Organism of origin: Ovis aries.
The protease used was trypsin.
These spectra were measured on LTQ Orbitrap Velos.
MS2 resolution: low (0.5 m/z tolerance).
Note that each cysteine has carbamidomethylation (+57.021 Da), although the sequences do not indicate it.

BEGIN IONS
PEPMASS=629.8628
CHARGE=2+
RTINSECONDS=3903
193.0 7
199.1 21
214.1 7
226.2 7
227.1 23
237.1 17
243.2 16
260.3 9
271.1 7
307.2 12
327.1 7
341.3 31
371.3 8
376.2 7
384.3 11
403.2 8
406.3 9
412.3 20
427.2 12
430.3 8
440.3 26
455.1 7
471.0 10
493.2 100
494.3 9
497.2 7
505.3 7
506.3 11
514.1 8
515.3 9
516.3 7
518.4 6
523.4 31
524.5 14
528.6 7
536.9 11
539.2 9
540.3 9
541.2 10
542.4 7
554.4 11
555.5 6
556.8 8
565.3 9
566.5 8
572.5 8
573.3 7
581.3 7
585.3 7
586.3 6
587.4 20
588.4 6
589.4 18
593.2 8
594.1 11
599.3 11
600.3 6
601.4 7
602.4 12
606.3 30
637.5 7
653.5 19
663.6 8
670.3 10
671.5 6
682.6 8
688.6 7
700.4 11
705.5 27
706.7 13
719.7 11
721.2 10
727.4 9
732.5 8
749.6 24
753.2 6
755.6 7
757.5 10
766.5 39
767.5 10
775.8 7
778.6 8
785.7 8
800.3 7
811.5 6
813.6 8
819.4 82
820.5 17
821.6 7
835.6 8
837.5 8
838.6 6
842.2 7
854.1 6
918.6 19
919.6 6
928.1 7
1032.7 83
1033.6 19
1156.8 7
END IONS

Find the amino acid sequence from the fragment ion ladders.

Given a precursor m/z of 629.8628 and a charge of 2+, the neutral mass equals 1257.711 Da.

For the y series, read from the C-terminus and start from water plus a proton (19.018):
y2 307.2: +288.2 = a mass that would fit C(+57.02) + K/Q
y3 406.3: +99.1 = V
y4 493.2: +86.9 = S
y5 606.3: +113.1 = L/I
y6 705.5: +99.2 = V
y7 819.4: +113.9 = N
y8 918.6: +99.2 = V
y9 1032.7: +114.1 = N
From the last y ion up to MH+: 226.0 = a mass that would fit E + P, or L/I + L/I

Here is the b series, read from the N-terminus and starting from a proton (1.007):
b2 227.1: +226.1 = a mass that would fit E + P, or L/I + L/I
b3 341.3: +114.2 = N
b4 440.3: +99.0 = V
b5 554.4: +114.1 = N
b6 653.5: +99.1 = V
b7 766.5: +113.0 = L/I

From these steps alone: (226.1 Da)NVNVLSV(288.2 Da). Leu and Ile weigh the same, so both are written L.

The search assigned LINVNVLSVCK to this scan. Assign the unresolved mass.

226.1 Da is LI, whose residues add up to 226.168.
288.2 Da is C[Carbamidomethyl]K, whose residues add up to 288.126.
Peptide mass: 1257.711 Da (calculated).

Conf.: 99%
Ion assignments: 199.1 = a2+, 227.1 = b2+, 307.2 = y2+, 341.3 = b3+, 406.3 = y3+, 412.3 = a4+, 440.3 = b4+, 493.2 = y4+, 494.3 = y4+ M+1, 554.4 = b5+, 606.3 = y5+, 653.5 = b6+, 705.5 = y6+, 766.5 = b7+, 767.5 = b7+ M+1, 819.4 = y7+, 820.5 = y7+ M+1, 835.6 = b8-H2O+, 918.6 = y8+, 919.6 = y8+ M+1, 1032.7 = y9+, 1033.6 = y9+ M+1